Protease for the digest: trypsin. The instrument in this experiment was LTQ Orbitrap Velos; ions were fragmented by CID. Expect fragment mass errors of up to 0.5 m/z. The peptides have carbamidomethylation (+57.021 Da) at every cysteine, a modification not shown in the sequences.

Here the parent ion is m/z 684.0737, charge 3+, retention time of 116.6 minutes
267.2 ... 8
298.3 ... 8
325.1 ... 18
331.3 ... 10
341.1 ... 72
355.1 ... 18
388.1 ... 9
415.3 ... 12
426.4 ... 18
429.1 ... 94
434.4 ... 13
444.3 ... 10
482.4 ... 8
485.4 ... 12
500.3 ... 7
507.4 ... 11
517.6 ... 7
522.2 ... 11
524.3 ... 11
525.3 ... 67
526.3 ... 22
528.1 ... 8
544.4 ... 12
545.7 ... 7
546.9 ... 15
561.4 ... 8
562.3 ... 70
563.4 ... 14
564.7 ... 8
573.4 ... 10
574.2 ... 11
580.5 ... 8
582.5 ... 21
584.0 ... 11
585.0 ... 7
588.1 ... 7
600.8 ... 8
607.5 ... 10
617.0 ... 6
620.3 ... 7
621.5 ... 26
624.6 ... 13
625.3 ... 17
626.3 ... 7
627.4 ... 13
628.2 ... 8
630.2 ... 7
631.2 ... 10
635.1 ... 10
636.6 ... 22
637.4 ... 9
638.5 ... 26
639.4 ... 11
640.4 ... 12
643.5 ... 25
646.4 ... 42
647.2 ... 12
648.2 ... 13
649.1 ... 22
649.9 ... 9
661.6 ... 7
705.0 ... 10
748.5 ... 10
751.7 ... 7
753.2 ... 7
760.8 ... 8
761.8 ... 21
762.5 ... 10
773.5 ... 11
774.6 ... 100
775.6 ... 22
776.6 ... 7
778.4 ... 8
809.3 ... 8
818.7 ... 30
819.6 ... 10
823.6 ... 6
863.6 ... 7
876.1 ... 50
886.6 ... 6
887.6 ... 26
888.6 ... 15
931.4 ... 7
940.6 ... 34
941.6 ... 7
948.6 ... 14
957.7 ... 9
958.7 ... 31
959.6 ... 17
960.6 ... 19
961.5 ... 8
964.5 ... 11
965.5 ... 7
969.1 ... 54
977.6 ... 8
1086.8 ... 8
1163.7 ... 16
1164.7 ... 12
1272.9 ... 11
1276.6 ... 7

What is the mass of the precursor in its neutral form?
Take the m/z, subtract 1.00728, multiply what remains by 3, and you get 2049.199 Da.

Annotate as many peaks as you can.
331.3 [y5^2+], 415.3 [b4], 434.4 [y3], 500.3 [a5], 528.1 [b5], 544.4 [y4-H2O or y9^2+], 546.9 [b9^2+], 562.3 [y4], 563.4 [y4 13C], 582.5 [b10^2+], 625.3 [b6-NH3], 626.3 [b6-NH3 13C], 643.5 [y5-H2O], 646.4 [y16^3+], 661.6 [y5], 705.0 [y11^2+], 774.6 [y6], 775.6 [y6 13C], 778.4 [b7], 818.7 [y13^2+], 876.1 [y14^2+], 887.6 [y7], 888.6 [y7 13C], 940.6 [y15^2+], 948.6 [b16^2+], 958.7 [y8], 959.6 [y8 13C], 964.5 [b8], 965.5 [b8 13C], 969.1 [y16^2+], 1086.8 [y9], 1163.7 [b10], 1164.7 [b10 13C], 1272.9 [y10], 1276.6 [b11]

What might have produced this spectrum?
LGEDLNK[Label:13C(6)15N(2)]WQALLVQIR[Label:13C(6)15N(4)]K[Label:13C(6)15N(2)] (very strong)

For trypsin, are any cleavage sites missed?
No site was missed.

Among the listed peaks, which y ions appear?
y3, y4, y5, y6, y7, y8, y9, y10, y11, y13, y14, y15 and y16.

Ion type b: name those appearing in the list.
b4, b5, b7, b8, b9, b10, b11 and b16.

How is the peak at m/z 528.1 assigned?
m/z: 528.1 | Ion: b5 | Description: the first 5 residues (LGEDL), charge 1+